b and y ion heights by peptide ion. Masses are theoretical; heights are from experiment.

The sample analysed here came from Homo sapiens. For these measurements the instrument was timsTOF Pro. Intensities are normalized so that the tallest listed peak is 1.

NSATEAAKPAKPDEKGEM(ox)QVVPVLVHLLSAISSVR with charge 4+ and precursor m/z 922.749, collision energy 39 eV
273.119;0.632 "b3"
361.219;0.205 "y3"
374.167;0.410 "b4"
387.193;0.188 "b8^2"
448.251;0.291 "y4"
503.210;0.402 "b5"
541.819;0.641 "y10^2"
561.336;0.402 "y5"
574.247;0.094 "b6"
591.354;0.581 "y11^2"
632.373;0.094 "y6"
645.284;0.521 "b7"
719.405;0.837 "y7"
745.956;0.504 "y14^2"
773.379;0.684 "b8"
798.405;0.256 "b16^2"
832.489;1.000 "y8"
845.025;0.453 "y16^2"
862.926;0.658 "b17^2"
909.054;0.376 "y17^2"
936.444;0.094 "b18^2"
941.469;0.974 "b10"
945.573;0.513 "y9"
982.572;0.479 "y18^2"
1000.473;0.427 "b19^2"
1069.564;0.333 "b11"
1082.632;0.094 "y10"
1099.542;0.778 "b21^2"
1139.651;0.367 "y21^2"
1254.144;0.479 "b24^2"
1294.784;0.342 "y12"
1303.678;0.171 "b25^2"
1372.208;0.504 "b26^2"
1374.260;0.393 "y25^2"

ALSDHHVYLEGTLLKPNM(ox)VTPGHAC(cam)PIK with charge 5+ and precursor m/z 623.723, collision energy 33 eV
260.197;0.555 "y2"
357.250;0.438 "y3"
363.192;0.500 "y6^2"
440.229;0.484 "y8^2"
462.222;0.633 "b8^2"
517.280;0.383 "y4"
518.764;0.477 "b9^2"
524.246;0.094 "b5"
540.287;0.539 "y10^2"
583.285;0.469 "b10^2"
588.317;0.445 "y5"
611.796;0.398 "b11^2"
613.805;0.352 "y11^2"
661.305;0.102 "b6"
662.320;0.445 "b12^2"
719.352;0.430 "y13^2"
725.376;0.945 "y6"
760.374;0.312 "b7"
782.398;1.000 "y7"
783.400;0.172 "y14^2"
879.451;0.602 "y8"
896.484;0.445 "y16^2"
923.437;0.289 "b8"
947.008;0.477 "y17^2"
975.519;0.094 "y18^2"
980.498;0.438 "y9"
1040.040;0.406 "y19^2"
1165.564;0.391 "b10"
1222.585;0.102 "b11"
1323.633;0.094 "b12"
1437.698;0.148 "y13"

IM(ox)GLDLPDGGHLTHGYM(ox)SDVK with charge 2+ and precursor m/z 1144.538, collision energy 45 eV
448.240;1.000 "y4"
546.259;0.821 "b5"
659.343;0.643 "b6"
758.339;0.196 "y6"
815.360;0.875 "y7"
871.423;0.732 "b8"
952.419;0.571 "y8"
1053.467;0.982 "y9"
1303.610;0.607 "y11"
1417.653;0.393 "y13"

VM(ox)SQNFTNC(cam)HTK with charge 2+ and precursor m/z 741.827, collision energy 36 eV
247.111;0.200 "b2"
545.250;0.220 "y4"
659.293;1.000 "y5"
760.341;0.980 "y6"
907.409;0.200 "y7"
938.404;0.900 "b8"
1021.452;0.560 "y8"
1236.543;0.620 "y10"

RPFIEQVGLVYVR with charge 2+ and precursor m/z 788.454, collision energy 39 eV
254.161;0.422 "b2"
401.230;0.245 "b3"
437.251;0.490 "y3"
536.319;1.000 "y4"
643.356;0.598 "b5"
706.425;0.588 "y6"
771.415;0.235 "b6"
805.493;0.274 "y7"
927.505;0.245 "b8"
933.552;0.529 "y8"
1040.589;0.373 "b9"
1139.657;0.392 "b10"
1302.720;0.559 "b11"
1401.789;0.118 "b12"
1419.799;0.206 "y12"

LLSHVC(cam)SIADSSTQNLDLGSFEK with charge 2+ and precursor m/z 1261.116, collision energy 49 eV
451.266;0.987 "b4"
550.335;0.631 "b5"
567.277;1.000 "y5"
710.365;0.368 "b6"
910.482;0.303 "b8"
1251.622;0.710 "y11"
1613.759;0.145 "b15"

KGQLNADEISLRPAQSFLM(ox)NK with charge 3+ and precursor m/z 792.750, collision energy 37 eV
408.191;0.529 "y3"
612.346;0.115 "b6"
747.407;0.760 "b14^2"
825.438;0.875 "y14^2"
883.434;0.404 "y7"
918.470;0.433 "y16^2"
954.471;0.490 "y8"
975.491;0.654 "y17^2"
985.029;0.414 "b18^2"
1032.033;0.510 "y18^2"
1056.532;1.000 "b10"
1058.546;0.471 "b19^2"
1124.573;0.606 "y20^2"

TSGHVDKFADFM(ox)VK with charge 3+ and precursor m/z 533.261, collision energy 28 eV
246.181;0.550 "y2"
363.182;0.490 "b7^2"
363.678;0.318 "y6^2"
383.167;0.530 "b4"
393.217;0.437 "y3"
436.717;0.636 "b8^2"
437.212;0.358 "y7^2"
482.236;0.397 "b5"
501.260;0.470 "y8^2"
540.285;0.609 "y4"
558.773;0.530 "y9^2"
597.263;0.318 "b6"
603.283;0.636 "b11^2"
608.308;0.344 "y10^2"
655.312;1.000 "y5"
676.837;0.437 "y11^2"
705.348;0.417 "y12^2"
725.358;0.152 "b7"
726.335;0.331 "b13^2"
726.349;0.629 "y6"
748.864;0.344 "y13^2"
872.426;0.404 "b8"
873.417;0.391 "y7"
943.463;0.066 "b9"
1058.490;0.292 "b10"
1116.539;0.066 "y9"
1215.608;0.708 "y10"

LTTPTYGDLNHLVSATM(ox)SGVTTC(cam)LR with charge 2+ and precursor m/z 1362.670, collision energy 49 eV
514.287;0.631 "b5"
650.329;0.154 "y5"
849.399;1.000 "b8"
893.451;0.815 "y8"
1141.534;0.385 "y10"
1213.585;0.523 "b11"
1299.603;0.984 "y12"

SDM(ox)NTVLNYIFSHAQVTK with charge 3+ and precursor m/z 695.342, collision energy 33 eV
248.160;0.181 "y2"
342.195;0.245 "y6^2"
347.229;0.362 "y3"
350.102;0.559 "b3"
385.711;0.226 "y7^2"
459.246;0.155 "y8^2"
464.145;0.253 "b4"
475.287;0.098 "y4"
515.788;0.264 "y9^2"
546.325;0.143 "y5"
565.192;0.291 "b5"
597.319;0.400 "y10^2"
654.341;0.245 "y11^2"
664.261;0.302 "b6"
683.383;0.374 "y6"
710.883;1.000 "y12^2"
760.417;0.502 "y13^2"
770.416;0.223 "y7"
777.345;0.083 "b7"
810.941;0.238 "y14^2"
867.962;0.234 "y15^2"
891.388;0.094 "b8"
917.484;0.506 "y8"
941.480;0.038 "y16^2"
998.993;0.196 "y17^2"
1030.568;0.362 "y9"
1054.451;0.162 "b9"
1193.631;0.151 "y10"
1307.674;0.087 "y11"

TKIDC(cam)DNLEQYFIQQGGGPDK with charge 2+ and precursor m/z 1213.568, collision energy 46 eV
230.150;1.000 "b2"
416.214;0.571 "y4"
458.261;0.468 "b4"
473.235;0.662 "y5"
530.257;0.130 "y6"
618.292;0.701 "b5"
658.315;0.390 "y7"
733.319;0.442 "b6"
786.374;0.624 "y8"
847.361;0.520 "b7"
899.458;0.286 "y9"
960.445;0.156 "b8"
1046.526;0.143 "y10"
1209.590;0.143 "y11"

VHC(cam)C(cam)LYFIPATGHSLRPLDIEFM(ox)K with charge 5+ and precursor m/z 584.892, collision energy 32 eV
237.135;0.456 "b2"
397.165;0.733 "b3"
399.689;0.483 "y6^2"
441.217;0.056 "y3"
456.231;0.139 "y7^2"
557.196;1.000 "b4"
570.259;0.289 "y4"
639.350;0.528 "y10^2"
670.280;0.556 "b5"
682.866;0.306 "y11^2"
683.343;0.400 "y5"
779.906;0.400 "y13^2"
830.430;0.350 "y14^2"
833.343;0.239 "b6"
865.948;0.306 "y15^2"
914.475;0.156 "y16^2"
980.412;0.139 "b7"
1008.507;0.161 "y8"